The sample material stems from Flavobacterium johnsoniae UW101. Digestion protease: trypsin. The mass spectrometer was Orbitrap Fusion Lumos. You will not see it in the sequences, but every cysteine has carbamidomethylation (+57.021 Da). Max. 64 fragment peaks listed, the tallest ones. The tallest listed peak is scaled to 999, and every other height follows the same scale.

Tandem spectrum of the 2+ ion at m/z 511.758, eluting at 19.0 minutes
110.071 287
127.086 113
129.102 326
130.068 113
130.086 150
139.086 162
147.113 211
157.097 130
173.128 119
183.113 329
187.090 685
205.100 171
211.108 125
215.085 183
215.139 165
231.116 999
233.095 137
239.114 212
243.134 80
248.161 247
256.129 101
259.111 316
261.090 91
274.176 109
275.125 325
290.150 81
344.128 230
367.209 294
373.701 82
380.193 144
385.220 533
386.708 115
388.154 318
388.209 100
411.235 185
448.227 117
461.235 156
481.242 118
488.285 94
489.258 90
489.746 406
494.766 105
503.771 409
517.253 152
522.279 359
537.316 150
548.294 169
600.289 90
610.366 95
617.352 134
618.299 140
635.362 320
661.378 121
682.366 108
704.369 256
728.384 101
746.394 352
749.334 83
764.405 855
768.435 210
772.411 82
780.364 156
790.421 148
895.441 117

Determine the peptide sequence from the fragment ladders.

The precursor is at m/z 511.758, its charge is 2+, and its neutral mass is 1021.501 Da.

y ions, from the C-terminus, starting at water plus a proton (19.018):
y1 147.113: +128.095 = K
y2 248.161: +101.048 = T
y3 385.220: +137.059 = H
y4 522.279: +137.059 = H
y5 635.362: +113.083 = L/I
y6 764.405: +129.043 = E
y7 895.441: +131.036 = M
Whole peptide (MH+) minus the last y ion: 127.07 = T with the terminal +26.02

b series, read from the N-terminus, beginning at a proton (1.007):
b2 259.111: +258.104 = possibly E + E
b3 388.154: +129.043 = E

The peptide that matches is [Delta:H(2)C(2)]-TMEIHHTK, with a calculated mass of 1021.502 Da. The mass differences alone cannot distinguish L from I.

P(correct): 85%
Matched peaks: [(147.113, "y1"), (248.161, "y2"), (385.220, "y3"), (522.279, "y4"), (635.362, "y5"), (764.405, "y6"), (895.441, "y7"), (448.227, "y7++"), (259.111, "b2"), (388.154, "b3"), (129.102, "y1-H2O"), (130.086, "y1-NH3"), (367.209, "y3-H2O"), (617.352, "y5-H2O"), (746.394, "y6-H2O"), (373.701, "y6-H2O++"), (231.116, "a2"), (215.139, "internal EI-CO"), (233.095, "internal ME-CO"), (239.114, "internal HT"), (243.134, "internal EI"), (261.090, "internal ME"), (275.125, "internal HH"), (380.193, "internal EIH"), (388.209, "internal IHH"), (489.258, "internal IHHT"), (517.253, "internal EIHH"), (110.071, "imm. H")]